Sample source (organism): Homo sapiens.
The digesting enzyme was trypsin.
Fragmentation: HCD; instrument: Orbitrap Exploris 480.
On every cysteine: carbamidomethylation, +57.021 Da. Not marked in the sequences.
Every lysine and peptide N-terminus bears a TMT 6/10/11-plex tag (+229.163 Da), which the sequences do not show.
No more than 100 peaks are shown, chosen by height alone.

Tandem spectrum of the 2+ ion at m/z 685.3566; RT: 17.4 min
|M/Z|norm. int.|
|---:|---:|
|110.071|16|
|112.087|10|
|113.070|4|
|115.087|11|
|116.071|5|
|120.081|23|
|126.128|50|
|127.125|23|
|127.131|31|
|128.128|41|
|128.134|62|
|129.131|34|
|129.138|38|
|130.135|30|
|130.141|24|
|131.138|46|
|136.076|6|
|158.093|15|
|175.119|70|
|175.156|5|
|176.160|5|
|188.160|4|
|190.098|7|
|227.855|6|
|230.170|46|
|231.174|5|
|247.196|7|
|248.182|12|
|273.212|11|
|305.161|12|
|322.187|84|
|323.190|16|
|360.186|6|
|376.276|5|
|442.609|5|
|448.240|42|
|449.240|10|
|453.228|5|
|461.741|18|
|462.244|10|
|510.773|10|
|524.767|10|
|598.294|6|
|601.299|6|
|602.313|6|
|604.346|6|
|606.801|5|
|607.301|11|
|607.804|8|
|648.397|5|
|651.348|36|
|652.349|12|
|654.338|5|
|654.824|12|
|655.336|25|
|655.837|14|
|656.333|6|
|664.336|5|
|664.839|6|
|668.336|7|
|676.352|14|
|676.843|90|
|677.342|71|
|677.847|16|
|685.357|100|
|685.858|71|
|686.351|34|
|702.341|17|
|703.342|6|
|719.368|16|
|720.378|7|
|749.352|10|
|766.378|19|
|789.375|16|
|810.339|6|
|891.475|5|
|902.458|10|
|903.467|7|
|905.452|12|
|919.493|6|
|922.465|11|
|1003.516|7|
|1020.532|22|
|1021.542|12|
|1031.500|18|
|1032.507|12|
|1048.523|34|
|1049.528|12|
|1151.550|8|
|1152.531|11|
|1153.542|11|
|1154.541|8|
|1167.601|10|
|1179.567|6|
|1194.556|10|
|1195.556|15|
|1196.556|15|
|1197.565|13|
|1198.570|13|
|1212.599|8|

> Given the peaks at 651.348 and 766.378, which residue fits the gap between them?
With a residue mass of 115.027, aspartate (D) matches the gap of 115.030.

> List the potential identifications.
* W[+31.9898]RDSLEFR	90%

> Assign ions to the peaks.
imm R-NH3 (112.087) | imm F (120.081) | reporter (126.128) | reporter (127.125) | reporter (127.131) | reporter (128.128) | reporter (128.134) | reporter (129.131) | reporter (129.138) | reporter (130.135) | reporter (130.141) | reporter (131.138) | y1-NH3 (158.093) | y1 (175.119) | intact tag (230.170) | intact tag 13C (231.174) | y2-NH3 (305.161) | y2 (322.187) | y2 13C (323.190) | b1 (448.240) | b1 13C (449.240) | y7-NH3++ (453.228) | y7++ (461.741) | y7++ 13C (462.244) | b6++ (524.767) | b7++ (598.294) | b2 (604.346) | y5 (651.348) | y5 13C (652.349) | prec-H2O++ (676.352) | prec-NH3++ (676.843) | prec-NH3++ 13C (677.342) | prec-NH3++ 13C2 (677.847) | prec++ (685.357) | prec++ 13C (685.858) | b3-NH3 (702.341) | b3-NH3 13C (703.342) | b3 (719.368) | b3 13C (720.378) | y6-NH3 (749.352) | y6 (766.378) | b4-NH3 (789.375) | b5-NH3 (902.458) | b5-NH3 13C (903.467) | y7-NH3 (905.452) | b5 (919.493) | y7 (922.465) | a6 (1020.532) | a6 13C (1021.542) | b6-NH3 (1031.500) | b6-NH3 13C (1032.507) | b6 (1048.523) | b6 13C (1049.528)

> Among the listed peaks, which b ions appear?
b1, b2, b3, b5, b6 and b7.

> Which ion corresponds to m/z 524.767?
The ion at m/z 524.767 is b6++, corresponding to the first 6 residues (WRDSLE), charge 2+.

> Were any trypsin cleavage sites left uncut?
1, located after R2.